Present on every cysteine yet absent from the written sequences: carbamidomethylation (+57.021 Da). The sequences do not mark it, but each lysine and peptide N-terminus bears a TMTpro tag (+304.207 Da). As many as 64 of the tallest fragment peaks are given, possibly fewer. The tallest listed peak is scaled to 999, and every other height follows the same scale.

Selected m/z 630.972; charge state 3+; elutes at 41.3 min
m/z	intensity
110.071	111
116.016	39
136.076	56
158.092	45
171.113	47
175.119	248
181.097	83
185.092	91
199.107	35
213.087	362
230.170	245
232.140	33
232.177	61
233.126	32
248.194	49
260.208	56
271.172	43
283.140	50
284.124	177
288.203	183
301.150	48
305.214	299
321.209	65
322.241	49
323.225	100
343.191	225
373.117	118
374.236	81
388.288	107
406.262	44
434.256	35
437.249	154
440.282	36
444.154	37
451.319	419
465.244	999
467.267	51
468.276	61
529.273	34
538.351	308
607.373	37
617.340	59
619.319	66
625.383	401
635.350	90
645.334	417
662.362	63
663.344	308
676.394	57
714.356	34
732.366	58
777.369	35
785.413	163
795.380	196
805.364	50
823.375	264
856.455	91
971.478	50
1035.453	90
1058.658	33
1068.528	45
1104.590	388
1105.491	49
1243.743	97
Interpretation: CPTCPDACSSK
ID confidence: secure
Molecular formula: C64[13C]14H129N17[15N]4O26S3
Share of listed intensity explained: 63%
Organism: Mus musculus
Neutral mass: 1889.894 Da
Fragment annotation: 465.244 (b1) | 451.319 (y1) | 645.334 (b3-H2O) | 625.383 (y3) | 213.087 (internal PD) | 538.351 (y2) | 663.344 (b3) | 305.214 (cleaved tag) | 823.375 (b4) | 795.380 (a4) | 284.124 (internal PDA) | 785.413 (y4) | 437.249 (a1) | 373.117 (internal CPD) | 856.455 (y5) | 185.092 (internal PD-CO) | 1035.453 (b6) | 635.350 (a3) | 181.097 (internal PT-H2O) | 971.478 (y6) | 805.364 (b4-H2O) | 171.113 (internal PT-CO) | 1068.528 (y7) | 444.154 (internal CPDA) | 607.373 (y3-H2O) | 199.107 (internal PT)

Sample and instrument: Origin (species): Mus musculus. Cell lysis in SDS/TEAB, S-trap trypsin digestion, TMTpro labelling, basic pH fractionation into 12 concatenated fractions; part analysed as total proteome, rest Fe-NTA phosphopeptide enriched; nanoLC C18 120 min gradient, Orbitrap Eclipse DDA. The digest was prepared with trypsin.